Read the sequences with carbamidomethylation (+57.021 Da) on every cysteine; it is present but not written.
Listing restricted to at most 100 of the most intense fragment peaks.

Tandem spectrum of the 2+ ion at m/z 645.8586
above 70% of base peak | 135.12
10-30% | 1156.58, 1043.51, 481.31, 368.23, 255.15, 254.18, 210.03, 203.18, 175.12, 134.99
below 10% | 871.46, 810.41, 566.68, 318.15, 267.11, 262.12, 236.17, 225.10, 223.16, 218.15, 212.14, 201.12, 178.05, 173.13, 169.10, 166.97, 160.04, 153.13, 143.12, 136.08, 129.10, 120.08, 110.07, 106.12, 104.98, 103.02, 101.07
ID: K[+6.0201]LGDFQDLNTK[+6.0201]
Match probability: 99%
Mods: a heavy SILAC label on K1 and a heavy SILAC label on K11
Monoisotopic mass: 1289.7018 Da
Precursor error: +0.6 ppm
Bonds covered: 7 of 10
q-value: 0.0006
Protein match: Transcription factor CP2-like protein 1 (Tfcp2l1, Q3UNW5)
Protein positions: 84-94
Taxon: Mus musculus
Observed mass: 1289.703 Da
Residues whose order the peaks leave open: G3-D4, F5-D7
Peak annotations: 153.13 y1+ | 254.18 y2+ | 368.23 y3+ | 481.31 y4+ | 871.46 y7+ | 1043.51 y9+ | 1156.58 y10+ | 810.41 b7+ | 135.12 y1-H2O+ | 236.17 y2-H2O+ | 101.07 immonium Q | 120.08 immonium F

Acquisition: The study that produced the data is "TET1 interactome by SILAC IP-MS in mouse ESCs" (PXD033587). organism=Mus musculus. Conditions of this sample: material: embryonic stem cells; silac mix: Tet1 FLAG IP (light) vs empty vector IP (heavy). Digestion: trypsin. The fragmentation method was HCD, and the measurements were made on LTQ Orbitrap Velos.